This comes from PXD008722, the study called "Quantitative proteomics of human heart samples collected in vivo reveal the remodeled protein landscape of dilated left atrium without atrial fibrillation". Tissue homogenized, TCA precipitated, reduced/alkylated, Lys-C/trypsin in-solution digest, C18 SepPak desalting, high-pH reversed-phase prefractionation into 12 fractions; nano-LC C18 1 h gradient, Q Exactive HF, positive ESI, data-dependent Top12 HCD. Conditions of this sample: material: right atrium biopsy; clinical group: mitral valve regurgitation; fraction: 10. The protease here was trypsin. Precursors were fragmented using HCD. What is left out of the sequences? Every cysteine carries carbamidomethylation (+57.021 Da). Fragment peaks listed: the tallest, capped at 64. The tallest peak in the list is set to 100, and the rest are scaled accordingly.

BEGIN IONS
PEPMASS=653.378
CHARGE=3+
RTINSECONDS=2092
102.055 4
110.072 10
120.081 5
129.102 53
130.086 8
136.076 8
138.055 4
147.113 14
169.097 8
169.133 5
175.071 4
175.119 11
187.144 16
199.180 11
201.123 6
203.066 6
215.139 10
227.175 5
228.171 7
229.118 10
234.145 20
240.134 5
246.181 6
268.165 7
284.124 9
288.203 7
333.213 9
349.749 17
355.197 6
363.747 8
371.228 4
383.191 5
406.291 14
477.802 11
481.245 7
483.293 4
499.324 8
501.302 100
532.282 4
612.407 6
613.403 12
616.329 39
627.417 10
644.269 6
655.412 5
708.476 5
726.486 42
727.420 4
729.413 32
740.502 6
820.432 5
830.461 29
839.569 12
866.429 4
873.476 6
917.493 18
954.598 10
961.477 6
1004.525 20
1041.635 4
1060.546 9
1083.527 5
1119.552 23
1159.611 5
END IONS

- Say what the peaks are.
  147.113 = y1 +K, 234.145 = y2 +S, 333.213 = y3 +V, 501.302 = y5 +PA, 616.329 = y6 +D, 729.413 = y7 +I, 830.461 = y8 +T, 917.493 = y9 +S, 1004.525 = y10 +S, 1119.552 = y11 +D, 228.171 = b2 +VK, 613.403 = b6, 726.486 = b7 +L, 363.747 = b7++, 839.569 = b8 +I, 954.598 = b9 +D, 477.802 = b9++, 1041.635 = b10 +S, 129.102 = y1-H2O, 130.086 = y1-NH3, 483.293 = b5-NH3, 708.476 = b7-H2O, 169.097 = internal-PA, 175.071 = internal-SS, 187.144 = internal-TI-CO, 199.180 = internal-LL-CO, 201.123 = internal-SL, 203.066 = internal-DS, 215.139 = internal-TI, 227.175 = internal-LL, 229.118 = internal-ID, 268.165 = internal-PAV, 284.124 = internal-DPA, 355.197 = internal-PAVS, 371.228 = internal-GSLL, 383.191 = internal-DPAV

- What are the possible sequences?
  VKKGSLLIDSSTIDPAVSK
Chance of being right: 99%